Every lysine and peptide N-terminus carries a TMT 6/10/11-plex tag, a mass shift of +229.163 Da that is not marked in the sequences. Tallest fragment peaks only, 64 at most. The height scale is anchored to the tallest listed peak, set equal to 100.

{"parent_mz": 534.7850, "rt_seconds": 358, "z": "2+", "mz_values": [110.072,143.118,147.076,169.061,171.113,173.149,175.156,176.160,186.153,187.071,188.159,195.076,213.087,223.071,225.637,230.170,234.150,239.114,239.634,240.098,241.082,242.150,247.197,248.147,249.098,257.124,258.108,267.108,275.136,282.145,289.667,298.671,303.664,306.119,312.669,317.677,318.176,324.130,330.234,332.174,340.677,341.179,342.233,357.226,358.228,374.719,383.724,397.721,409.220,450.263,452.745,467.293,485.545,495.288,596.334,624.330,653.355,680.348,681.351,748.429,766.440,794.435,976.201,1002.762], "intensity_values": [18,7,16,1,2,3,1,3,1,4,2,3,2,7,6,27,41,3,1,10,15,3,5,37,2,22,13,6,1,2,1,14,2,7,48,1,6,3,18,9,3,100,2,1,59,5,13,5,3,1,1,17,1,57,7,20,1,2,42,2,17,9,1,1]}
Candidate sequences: {"QHEGLQQ": "98%"}
PTMs: only the fixed ones; Elemental formula: C42[13C]4H74N13[15N]O15; Calculated mass: 1067.5563 Da; Precursor error: -0.8 ppm; Share of listed intensity explained: 67%; Bond coverage: 6 of 6; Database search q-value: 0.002; Observed mass: 1067.555 Da; Peptide ends: one end was not made by the enzyme; Residues whose order the peaks leave open: none
Matched peaks: b4^2+ = 341.18 | b1 = 358.23 | b2 = 495.29 | b4 = 681.35 | intact tag = 230.17 | y2-H2O = 257.12 | b3 = 624.33 | H immonium = 110.07 | a1 = 330.23 | a2 = 467.29 | a5 = 766.44 | y1 = 147.08 | y2-NH3 = 258.11 | b4-H2O^2+ = 332.17 | b5 = 794.44 | int. GL-CO = 143.12 | a3 = 596.33 | int. HEG-H2O = 306.12 | int. HE = 267.11 | b5^2+ = 397.72 | int. EG = 187.07 | int. LQ = 242.15 | int. HEG = 324.13 | int. HE-CO = 239.11 | int. GL = 171.11 | int. HE-H2O = 249.10 | int. EG-H2O = 169.06 | b6-H2O^2+ = 452.75 | a4 = 653.36 | y2 = 275.14

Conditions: The sample under study is from Lathyrus oleraceus subsp. oleraceus. The sample: material: seed protein isolate. The proteins underwent trypsin digestion. Recorded with HCD fragmentation (instrument: Q Exactive).